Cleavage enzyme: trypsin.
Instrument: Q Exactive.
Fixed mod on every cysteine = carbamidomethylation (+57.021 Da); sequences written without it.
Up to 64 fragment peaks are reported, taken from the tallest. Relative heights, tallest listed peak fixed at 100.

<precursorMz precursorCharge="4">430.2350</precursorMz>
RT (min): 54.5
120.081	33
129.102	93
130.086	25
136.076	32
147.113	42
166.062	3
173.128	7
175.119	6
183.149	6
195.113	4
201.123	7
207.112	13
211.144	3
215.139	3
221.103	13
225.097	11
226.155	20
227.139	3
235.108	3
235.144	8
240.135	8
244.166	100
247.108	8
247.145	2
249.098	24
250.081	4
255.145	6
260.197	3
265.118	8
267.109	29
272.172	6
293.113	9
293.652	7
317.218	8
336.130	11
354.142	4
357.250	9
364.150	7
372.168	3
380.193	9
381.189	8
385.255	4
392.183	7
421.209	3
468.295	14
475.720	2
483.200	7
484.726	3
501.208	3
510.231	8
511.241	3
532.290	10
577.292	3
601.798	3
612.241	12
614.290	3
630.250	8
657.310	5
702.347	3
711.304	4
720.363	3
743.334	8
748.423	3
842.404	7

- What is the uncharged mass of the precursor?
  The value is 1716.911 Da, the product of (m/z − 1.00728) and 4.

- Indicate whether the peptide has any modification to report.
  No, none.

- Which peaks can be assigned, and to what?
  Imm-F 120.08 | y1-H2O 129.10 | y1-NH3 130.09 | Imm-Y 136.08 | y1 147.11 | a2 215.14 | y2-H2O 226.16 | y2-NH3 227.14 | y2 244.17 | int EHS-H2O 336.13 | int EHS 354.14 | y3 357.25 | int SFE 364.15 | b6(2+) 372.17 | b3 380.19 | int EYV 392.18 | int KEY 421.21 | int EHSF 501.21 | b5 614.29 | b6 743.33 | y6 748.42 | b7 842.40

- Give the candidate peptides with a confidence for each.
  IEHSFEVKEYVLPK (99%)
Further peaks fit a co-eluting peptide: HSGVEFVM(ox)IPR (3+, m/z 429.89): y1 175.12 | b2 225.10 | y2 272.17 | b4 381.19 | y3 385.26 | b5 510.23 | y4 532.29